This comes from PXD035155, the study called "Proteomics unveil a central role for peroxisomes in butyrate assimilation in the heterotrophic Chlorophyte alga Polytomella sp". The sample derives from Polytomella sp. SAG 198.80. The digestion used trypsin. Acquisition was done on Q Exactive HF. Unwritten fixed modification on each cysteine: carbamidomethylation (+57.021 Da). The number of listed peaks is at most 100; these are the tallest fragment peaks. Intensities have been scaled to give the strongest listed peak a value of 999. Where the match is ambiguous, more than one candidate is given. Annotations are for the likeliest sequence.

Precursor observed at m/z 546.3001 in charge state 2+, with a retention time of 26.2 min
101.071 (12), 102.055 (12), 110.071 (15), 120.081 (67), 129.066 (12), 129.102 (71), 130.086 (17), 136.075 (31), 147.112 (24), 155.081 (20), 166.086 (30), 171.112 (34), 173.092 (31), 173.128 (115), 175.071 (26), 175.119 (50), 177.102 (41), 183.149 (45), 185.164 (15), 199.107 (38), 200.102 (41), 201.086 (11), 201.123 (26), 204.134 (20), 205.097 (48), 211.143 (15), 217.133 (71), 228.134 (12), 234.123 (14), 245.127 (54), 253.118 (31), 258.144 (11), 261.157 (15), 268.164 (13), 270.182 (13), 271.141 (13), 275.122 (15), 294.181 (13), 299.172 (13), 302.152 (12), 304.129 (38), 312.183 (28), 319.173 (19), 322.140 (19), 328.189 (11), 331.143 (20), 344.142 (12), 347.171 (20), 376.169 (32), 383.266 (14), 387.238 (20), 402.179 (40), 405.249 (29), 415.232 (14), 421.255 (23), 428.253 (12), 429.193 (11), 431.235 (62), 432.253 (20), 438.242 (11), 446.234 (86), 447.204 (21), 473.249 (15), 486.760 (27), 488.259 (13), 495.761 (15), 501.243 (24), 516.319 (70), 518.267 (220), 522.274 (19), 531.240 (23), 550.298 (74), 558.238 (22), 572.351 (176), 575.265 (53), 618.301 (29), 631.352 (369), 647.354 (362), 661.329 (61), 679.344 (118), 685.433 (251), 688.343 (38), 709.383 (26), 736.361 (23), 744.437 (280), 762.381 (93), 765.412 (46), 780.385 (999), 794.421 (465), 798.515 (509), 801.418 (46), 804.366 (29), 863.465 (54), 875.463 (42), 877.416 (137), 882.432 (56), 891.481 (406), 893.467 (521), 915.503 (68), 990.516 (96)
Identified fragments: y1 +K 147.112 | y5 516.319 | y6 +M 647.354 | y7 +F 794.421 | y8 +P 891.481 | b2 +TV 201.123 | y1-H2O 129.102 | y1-NH3 130.086 | y4-NH3 428.253 | a2 173.128 | a3 270.182 | int. AQA 271.141 | int. QAV 299.172 | int. MAQ 331.143 | int. PFM 376.169 | int. MAQA 402.179 | int. PFMA 447.204 | int. PFMAQ 575.265 | immonium Q 101.071 | immonium F 120.081
Proposed peptides:
* TVPFMAQAVK - 0.99
Error: +1.0 ppm
Matched intensity: 24%